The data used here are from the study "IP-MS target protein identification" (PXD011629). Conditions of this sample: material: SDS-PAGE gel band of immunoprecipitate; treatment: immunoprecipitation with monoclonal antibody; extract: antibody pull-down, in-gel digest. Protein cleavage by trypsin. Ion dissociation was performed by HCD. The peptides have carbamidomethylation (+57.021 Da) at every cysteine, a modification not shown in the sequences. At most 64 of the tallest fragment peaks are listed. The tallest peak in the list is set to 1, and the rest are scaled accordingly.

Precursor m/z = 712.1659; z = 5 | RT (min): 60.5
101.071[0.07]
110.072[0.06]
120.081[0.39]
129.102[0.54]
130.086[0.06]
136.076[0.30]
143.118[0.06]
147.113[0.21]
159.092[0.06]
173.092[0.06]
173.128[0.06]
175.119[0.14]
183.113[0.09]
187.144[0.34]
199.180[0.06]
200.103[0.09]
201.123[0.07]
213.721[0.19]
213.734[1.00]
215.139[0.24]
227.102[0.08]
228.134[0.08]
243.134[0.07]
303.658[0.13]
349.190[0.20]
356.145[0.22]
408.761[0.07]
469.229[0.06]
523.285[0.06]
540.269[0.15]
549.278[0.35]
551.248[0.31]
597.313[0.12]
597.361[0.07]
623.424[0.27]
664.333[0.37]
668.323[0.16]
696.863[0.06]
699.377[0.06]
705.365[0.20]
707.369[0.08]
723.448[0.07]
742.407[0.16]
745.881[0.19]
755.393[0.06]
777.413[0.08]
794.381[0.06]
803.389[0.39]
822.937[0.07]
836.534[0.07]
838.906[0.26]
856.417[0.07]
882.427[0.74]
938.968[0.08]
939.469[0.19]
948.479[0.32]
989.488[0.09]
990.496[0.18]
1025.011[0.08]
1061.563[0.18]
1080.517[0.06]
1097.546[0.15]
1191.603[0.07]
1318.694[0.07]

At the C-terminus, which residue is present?
Lysine, symbol K.

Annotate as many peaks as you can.
  101.071 a1
  129.102 y1-H2O
  130.086 y1-NH3
  147.113 y1
  173.092 AT internal
  173.128 VT-CO internal
  183.113 VT-H2O internal
  187.144 TI-CO internal
  200.103 AQ internal
  201.123 VT internal
  215.139 TI internal
  227.102 PE internal
  228.134 QV internal
  243.134 EI internal
  349.190 y3
  356.145 PEE internal
  469.229 PEEI internal
  523.285 b5-NH3
  540.269 b10-H2O^2
  549.278 b10^2
  551.248 y5
  664.333 y6
  668.323 PEEIAQ internal
  705.365 b13^2
  742.407 b7
  745.881 y14^2
  777.413 y7
  794.381 y15-H2O^2
  803.389 y15^2
  838.906 y16^2
  882.427 y17^2
  938.968 y18^2
  939.469 y18^2 M+1
  948.479 y9
  989.488 y19^2
  1025.011 y20^2
  1061.563 y10
  1080.517 b10-NH3
  1097.546 b10
  1318.694 y12

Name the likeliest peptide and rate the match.
QSKPVTTPEEIAQVATISAN(deam)GDKEIGNIISDAMK (firm, 98%)